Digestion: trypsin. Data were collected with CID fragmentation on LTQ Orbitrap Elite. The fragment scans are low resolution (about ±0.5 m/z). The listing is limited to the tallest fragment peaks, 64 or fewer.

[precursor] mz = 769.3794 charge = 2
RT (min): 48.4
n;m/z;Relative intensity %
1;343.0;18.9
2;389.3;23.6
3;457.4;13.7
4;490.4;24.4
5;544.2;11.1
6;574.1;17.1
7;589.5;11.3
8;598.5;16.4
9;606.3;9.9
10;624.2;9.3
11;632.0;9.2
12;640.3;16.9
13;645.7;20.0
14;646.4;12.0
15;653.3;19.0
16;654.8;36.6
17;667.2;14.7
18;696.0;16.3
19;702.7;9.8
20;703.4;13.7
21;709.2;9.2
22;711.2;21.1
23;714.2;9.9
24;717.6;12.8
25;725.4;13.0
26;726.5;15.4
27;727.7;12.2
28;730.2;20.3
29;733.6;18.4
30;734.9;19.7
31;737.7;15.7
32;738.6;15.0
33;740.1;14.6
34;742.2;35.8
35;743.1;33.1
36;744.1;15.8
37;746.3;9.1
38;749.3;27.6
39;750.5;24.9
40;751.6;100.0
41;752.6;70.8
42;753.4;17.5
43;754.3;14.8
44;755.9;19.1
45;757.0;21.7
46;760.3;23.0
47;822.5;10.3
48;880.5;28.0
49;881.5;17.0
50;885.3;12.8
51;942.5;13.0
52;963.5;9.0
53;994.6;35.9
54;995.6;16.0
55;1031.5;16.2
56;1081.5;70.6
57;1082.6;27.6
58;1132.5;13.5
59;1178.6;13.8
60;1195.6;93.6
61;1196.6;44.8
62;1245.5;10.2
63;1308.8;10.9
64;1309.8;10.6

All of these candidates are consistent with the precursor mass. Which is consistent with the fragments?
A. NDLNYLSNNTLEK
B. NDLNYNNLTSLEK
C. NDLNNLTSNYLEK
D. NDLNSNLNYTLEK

D, that is, NDLNSNLNYTLEK. Matching the b and y ions to the spectrum gives 10 for A, 8 for B, 9 for C and 14 for D.

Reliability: 99%
Interpreted peaks: y10 (1195.6) | y9 (1081.5) | y10 iso1 (1196.6) | y11++ (654.8) | y8 (994.6) | y7 (880.5) | y9 iso1 (1082.6) | y4 (490.4) | y3 (389.3) | p-H2O++ (760.3) | y5 (653.3) | b3 (343.0) | y7 iso1 (881.5) | b6-H2O (640.3) | y10++ (598.5) | b9-NH3 (1031.5) | y8 iso1 (995.6) | y10-NH3 (1178.6) | b10-NH3 (1132.5) | b8 (885.3) | b5 (544.2) | y11 (1308.8) | y11 iso1 (1309.8) | b11-NH3 (1245.5)